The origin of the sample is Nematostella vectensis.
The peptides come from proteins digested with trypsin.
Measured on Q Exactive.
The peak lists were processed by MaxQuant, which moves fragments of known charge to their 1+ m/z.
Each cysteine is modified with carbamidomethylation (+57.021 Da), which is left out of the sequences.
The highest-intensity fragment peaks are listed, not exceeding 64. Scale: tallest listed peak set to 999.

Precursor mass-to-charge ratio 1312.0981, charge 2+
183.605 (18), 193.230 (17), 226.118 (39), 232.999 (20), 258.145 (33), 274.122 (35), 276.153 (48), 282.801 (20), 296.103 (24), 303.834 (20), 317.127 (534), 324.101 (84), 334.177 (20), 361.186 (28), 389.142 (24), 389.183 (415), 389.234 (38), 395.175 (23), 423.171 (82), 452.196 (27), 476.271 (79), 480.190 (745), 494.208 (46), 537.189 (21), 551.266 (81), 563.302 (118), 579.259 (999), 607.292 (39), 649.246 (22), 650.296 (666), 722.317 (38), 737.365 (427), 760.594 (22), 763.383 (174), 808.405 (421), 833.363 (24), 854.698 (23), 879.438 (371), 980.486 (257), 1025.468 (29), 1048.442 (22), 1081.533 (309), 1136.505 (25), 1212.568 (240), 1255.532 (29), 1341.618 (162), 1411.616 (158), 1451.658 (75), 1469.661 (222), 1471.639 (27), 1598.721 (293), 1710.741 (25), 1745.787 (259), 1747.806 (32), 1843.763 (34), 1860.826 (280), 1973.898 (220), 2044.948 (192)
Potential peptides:
1. LCYVALDFEQEM[+15.9949]QTAASSSSIEK (tentative, 50%)
2. LCYVALDFEQEM[+15.9949]QTAASSSSLEK (tentative, 50%)
I/L variants: identical fragment masses.
Neutral mass: 2622.182 Da
Peak assignments (first sequence): 276.15 -> y2, 389.23 -> y3, 476.27 -> y4, 563.30 -> y5, 737.37 -> y7, 808.41 -> y8, 879.44 -> y9, 980.49 -> y10, 1255.53 -> y22(2+), 274.12 -> b2, 607.29 -> b5, 1973.90 -> b17, 258.15 -> y2-18, 334.18 -> int. YVA, 423.17 -> int. CYV, 494.21 -> int. CYVA